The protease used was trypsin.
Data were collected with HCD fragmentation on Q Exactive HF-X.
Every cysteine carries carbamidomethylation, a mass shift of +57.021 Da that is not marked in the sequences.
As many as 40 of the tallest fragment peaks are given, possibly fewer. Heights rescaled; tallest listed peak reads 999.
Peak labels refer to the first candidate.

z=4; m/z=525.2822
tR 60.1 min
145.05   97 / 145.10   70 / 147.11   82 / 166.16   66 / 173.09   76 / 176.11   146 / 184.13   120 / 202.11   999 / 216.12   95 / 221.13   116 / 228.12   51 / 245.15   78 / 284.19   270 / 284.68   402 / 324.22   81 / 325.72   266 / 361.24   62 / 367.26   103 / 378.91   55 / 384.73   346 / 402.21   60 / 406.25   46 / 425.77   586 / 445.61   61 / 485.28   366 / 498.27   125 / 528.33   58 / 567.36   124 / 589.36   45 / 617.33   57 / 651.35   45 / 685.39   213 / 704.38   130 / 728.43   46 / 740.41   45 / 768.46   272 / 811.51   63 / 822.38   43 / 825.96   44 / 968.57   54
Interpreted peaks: y1 = 147.11, a2 = 221.13, y3 = 361.24, y8²⁺ = 498.27, y5 = 589.36, y16³⁺ = 617.33, y6 = 704.38
Potential peptides: {"FTAEGVK(+14.02)QIDYKDLDTLK": "85%", "FTAEGVKQIDYK(+14.02)DLDTLK": "5%"}
Positional isomers that this scan does not fully resolve.
Neutral mass: 2097.100 Da | Residues the ladder does not order: F1-T2, A3-D10, Y11-K12, L14-D15, T16-L17